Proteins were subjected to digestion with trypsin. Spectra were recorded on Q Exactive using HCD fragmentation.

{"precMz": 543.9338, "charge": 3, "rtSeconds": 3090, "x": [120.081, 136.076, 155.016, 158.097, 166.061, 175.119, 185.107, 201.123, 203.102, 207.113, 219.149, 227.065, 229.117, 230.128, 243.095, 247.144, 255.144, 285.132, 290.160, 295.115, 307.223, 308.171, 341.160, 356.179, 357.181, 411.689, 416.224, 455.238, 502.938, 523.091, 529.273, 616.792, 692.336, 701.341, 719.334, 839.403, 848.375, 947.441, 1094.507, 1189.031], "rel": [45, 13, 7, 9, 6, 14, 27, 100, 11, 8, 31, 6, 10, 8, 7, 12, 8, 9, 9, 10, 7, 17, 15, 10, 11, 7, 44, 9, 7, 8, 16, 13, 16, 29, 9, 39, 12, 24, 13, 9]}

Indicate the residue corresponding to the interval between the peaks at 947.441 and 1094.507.
Taking the difference yields 147.066, in agreement with phenylalanine (F), residue mass 147.068.

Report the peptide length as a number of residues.
Its length is 15 residues.

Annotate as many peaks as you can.
| m/z | ion |
|---|---|
| 120.081 | immonium F |
| 175.119 | y1 |
| 201.123 | a2 |
| 219.149 | int(FV-CO) |
| 229.117 | b2 |
| 247.144 | int(FV) |
| 255.144 | y2-NH3 |
| 285.132 | int(HF) |
| 308.171 | int(AVH) |
| 416.224 | y4 |
| 455.238 | int(AVHF) |
| 692.336 | y13-H2O²⁺ |
| 701.341 | y13²⁺ |
| 719.334 | y7 |
| 848.375 | y8 |
| 947.441 | y9 |
| 1094.507 | y10 |

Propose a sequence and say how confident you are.
DIAVHFVESTDSGPR
Confidence: very high
Competing matches: -

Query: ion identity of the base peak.
m/z 201.123: a2, the first 2 residues (DI), charge 1+, minus CO.